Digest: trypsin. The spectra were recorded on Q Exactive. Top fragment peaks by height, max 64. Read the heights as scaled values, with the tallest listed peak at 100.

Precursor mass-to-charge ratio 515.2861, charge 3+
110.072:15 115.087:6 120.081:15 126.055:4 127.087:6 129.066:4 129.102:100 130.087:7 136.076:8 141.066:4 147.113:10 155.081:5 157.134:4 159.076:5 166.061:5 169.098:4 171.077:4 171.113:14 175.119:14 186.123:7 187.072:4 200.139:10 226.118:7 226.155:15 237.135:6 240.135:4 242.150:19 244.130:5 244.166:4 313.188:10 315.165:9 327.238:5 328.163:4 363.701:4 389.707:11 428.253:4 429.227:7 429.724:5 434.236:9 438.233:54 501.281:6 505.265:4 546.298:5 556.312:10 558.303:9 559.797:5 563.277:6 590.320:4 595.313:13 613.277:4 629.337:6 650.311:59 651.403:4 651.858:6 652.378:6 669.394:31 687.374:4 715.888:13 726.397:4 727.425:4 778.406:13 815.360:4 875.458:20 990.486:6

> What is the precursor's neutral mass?
(m/z − 1.00728) × 3 = 1542.836 Da.

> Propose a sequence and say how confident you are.
LGAIAKDPKSETGTR
Estimated probability: 0.99
Other possibilities: -

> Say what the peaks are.
129.07  internal GA
141.07  internal TG-H2O
159.08  internal TG
171.11  b2
175.12  y1
200.14  internal AK
226.16  internal PK
242.15  b3
244.13  internal KD
313.19  internal PKS
315.17  internal AKD
389.71  y7²⁺
428.25  internal IAKD
429.23  y8-H2O²⁺
429.72  y8-NH3²⁺
434.24  y4
438.23  y8²⁺
559.80  y10²⁺
563.28  y5
595.31  y11²⁺
650.31  y6
651.86  y12²⁺
669.39  b7
687.37  y13²⁺
715.89  y14²⁺
778.41  y7
875.46  y8
990.49  y9

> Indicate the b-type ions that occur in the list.
b2, b3 and b7.

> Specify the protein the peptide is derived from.
Collagen alpha-2(VI) chain (COL6A2, P12110), residues 645 to 659.

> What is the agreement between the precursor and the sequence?
The expected m/z is 515.2861, making the error -0.1 ppm.

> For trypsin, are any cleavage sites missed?
Missed after K6 and K9; count 2.